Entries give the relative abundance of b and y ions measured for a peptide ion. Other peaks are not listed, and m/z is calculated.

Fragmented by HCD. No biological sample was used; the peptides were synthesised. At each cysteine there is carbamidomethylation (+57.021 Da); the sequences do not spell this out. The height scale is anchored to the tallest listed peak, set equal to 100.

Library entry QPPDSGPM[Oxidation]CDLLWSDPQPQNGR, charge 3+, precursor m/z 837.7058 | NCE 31
1525.739 [1] "y13"
1410.712 [3] "y12"
1297.628 [11] "y11"
1184.544 [19] "y10"
998.465 [60] "y9"
916.906 [3] "y15++"
911.433 [22] "y8"
843.389 [9] "y14++"
826.340 [11] "b8"
796.406 [100] "y7"
763.373 [32] "y13++"
699.353 [8] "y6"
592.776 [2] "y10++"
582.252 [8] "b6"
571.295 [93] "y5"
474.242 [15] "y4"
456.220 [13] "y8++"
398.707 [28] "y7++"
346.183 [18] "y3"
286.151 [27] "y5++"
232.140 [13] "y2"
226.119 [27] "b2"
175.119 [74] "y1"

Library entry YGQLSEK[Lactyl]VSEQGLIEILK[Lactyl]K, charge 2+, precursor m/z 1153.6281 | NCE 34
1428.831 [25] "y12"
1329.762 [63] "y11"
985.629 [17] "y8"
878.425 [20] "b7"
815.524 [14] "y6"
702.440 [41] "y5"
573.397 [25] "y4"
462.235 [23] "b4"
460.313 [49] "y3"
349.151 [100] "b3"
347.229 [96] "y2"
221.092 [17] "b2"
147.113 [34] "y1"

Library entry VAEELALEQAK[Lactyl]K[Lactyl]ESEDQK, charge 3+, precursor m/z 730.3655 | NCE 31
1454.774 [6] "b12"
1206.585 [7] "y9"
1135.548 [56] "y8"
1054.542 [27] "b10"
983.504 [25] "b9"
935.432 [59] "y7"
855.446 [24] "b8"
824.407 [6] "y13++"
735.316 [86] "y6"
726.403 [45] "b7"
613.319 [37] "b6"
606.273 [88] "y5"
542.282 [4] "b5"
519.241 [21] "y4"
390.198 [43] "y3"
368.161 [6] "y6++"
300.155 [38] "b3"
275.171 [54] "y2"
171.113 [100] "b2"
147.113 [87] "y1"

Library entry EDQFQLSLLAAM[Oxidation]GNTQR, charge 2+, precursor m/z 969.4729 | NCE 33
1418.742 [29] "y13"
1290.683 [55] "y12"
1177.599 [100] "y11"
1090.567 [37] "y10"
977.483 [57] "y9"
864.399 [70] "y8"
793.362 [55] "y7"
722.325 [23] "y6"
648.262 [15] "b5"
575.290 [42] "y5"
520.204 [22] "b4"
518.268 [15] "y4"
404.225 [10] "y3"
373.135 [76] "b3"
303.178 [12] "y2"
175.119 [65] "y1"

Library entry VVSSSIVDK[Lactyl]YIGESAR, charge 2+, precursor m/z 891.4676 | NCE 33
1682.859 [1] "y15"
1583.791 [40] "y14"
1496.759 [15] "y13"
1409.727 [21] "y12"
1322.695 [26] "y11"
1209.611 [100] "y10"
1110.543 [86] "y9"
995.516 [54] "y8"
795.400 [41] "y7"
787.420 [1] "b8"
672.393 [1] "b7"
632.345 [29] "b11++"
632.336 [29] "y6"
573.324 [8] "b6"
519.252 [55] "y5"
494.271 [1] "b9++"
462.231 [8] "y4"
460.240 [4] "b5"
373.208 [3] "b4"
333.188 [20] "y3"
286.176 [12] "b3"
246.156 [4] "y2"
199.144 [36] "b2"
175.119 [16] "y1"

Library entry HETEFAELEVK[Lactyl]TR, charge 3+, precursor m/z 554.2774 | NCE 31
1086.474 [7] "b9"
946.520 [11] "y7"
844.347 [53] "b7"
817.478 [31] "y6"
715.305 [24] "b6"
704.394 [100] "y5"
693.333 [6] "b11++"
647.338 [14] "y10++"
644.267 [25] "b5"
575.351 [55] "y4"
497.199 [22] "b4"
476.283 [74] "y3"
422.677 [7] "b7++"
409.243 [14] "y6++"
358.156 [7] "b6++"
288.179 [11] "y4++"
276.167 [49] "y2"
267.109 [40] "b2"
249.103 [5] "b4++"
175.119 [28] "y1"

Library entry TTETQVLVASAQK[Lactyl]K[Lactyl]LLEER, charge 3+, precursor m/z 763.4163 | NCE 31
1957.096 [1] "y16"
1727.990 [1] "y14"
1515.838 [9] "y12"
1429.753 [5] "b13"
1416.769 [23] "y11"
1345.732 [19] "y10"
1258.700 [17] "y9"
1229.637 [3] "b12"
1187.663 [30] "y8"
1059.604 [63] "y7"
943.509 [10] "b9"
872.472 [17] "b8"
859.488 [79] "y6"
773.404 [29] "b7"
758.422 [11] "y12++"
715.380 [5] "b13++"
708.888 [1] "y11++"
660.320 [54] "b6"
659.372 [72] "y5"
629.854 [5] "y9++"
594.335 [3] "y8++"
561.251 [19] "b5"
546.288 [77] "y4"
530.306 [11] "y7++"
433.204 [100] "y3"
332.145 [7] "b3"
330.190 [5] "y5++"
304.162 [61] "y2"
203.103 [32] "b2"
175.119 [75] "y1"